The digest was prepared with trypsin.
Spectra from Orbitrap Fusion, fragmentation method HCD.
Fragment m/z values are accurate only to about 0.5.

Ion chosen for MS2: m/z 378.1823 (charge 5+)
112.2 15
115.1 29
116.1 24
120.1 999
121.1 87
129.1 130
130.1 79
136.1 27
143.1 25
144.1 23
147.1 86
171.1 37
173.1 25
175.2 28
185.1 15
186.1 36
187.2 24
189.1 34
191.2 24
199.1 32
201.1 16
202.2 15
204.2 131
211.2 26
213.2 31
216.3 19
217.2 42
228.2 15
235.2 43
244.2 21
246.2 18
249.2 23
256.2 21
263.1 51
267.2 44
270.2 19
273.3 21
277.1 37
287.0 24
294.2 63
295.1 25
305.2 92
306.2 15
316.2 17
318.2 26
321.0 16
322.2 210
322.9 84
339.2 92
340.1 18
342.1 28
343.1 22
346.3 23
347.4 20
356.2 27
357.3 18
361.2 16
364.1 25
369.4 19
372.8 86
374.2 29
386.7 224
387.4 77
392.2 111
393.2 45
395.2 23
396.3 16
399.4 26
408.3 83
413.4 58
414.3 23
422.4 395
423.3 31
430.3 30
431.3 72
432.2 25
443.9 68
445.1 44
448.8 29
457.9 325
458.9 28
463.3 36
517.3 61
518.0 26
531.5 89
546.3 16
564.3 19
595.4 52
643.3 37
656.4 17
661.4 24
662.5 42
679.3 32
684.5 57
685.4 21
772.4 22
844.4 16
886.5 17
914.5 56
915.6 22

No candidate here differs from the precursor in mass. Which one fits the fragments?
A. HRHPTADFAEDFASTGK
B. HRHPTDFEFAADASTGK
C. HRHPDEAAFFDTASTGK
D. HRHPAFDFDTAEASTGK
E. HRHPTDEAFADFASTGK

Which one? C, HRHPDEAAFFDTASTGK.

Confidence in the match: very strong, 99%
Interpreted peaks: 147.1 [y1], 204.2 [y2], 305.2 [y3], 392.2 [y4], 463.3 [y5], 679.3 [y7], 294.2 [b2], 431.3 [b3], 643.3 [b5], 322.2 [b5^2], 772.4 [b6], 386.7 [b6^2], 422.4 [b7^2], 914.5 [b8], 457.9 [b8^2], 531.5 [b9^2], 129.1 [y1-H2O], 186.1 [y2-H2O], 374.2 [y4-H2O], 661.4 [y7-H2O], 277.1 [b2-NH3], 120.1 [immonium F], 432.2 [b3 isotope], 915.6 [b8 isotope]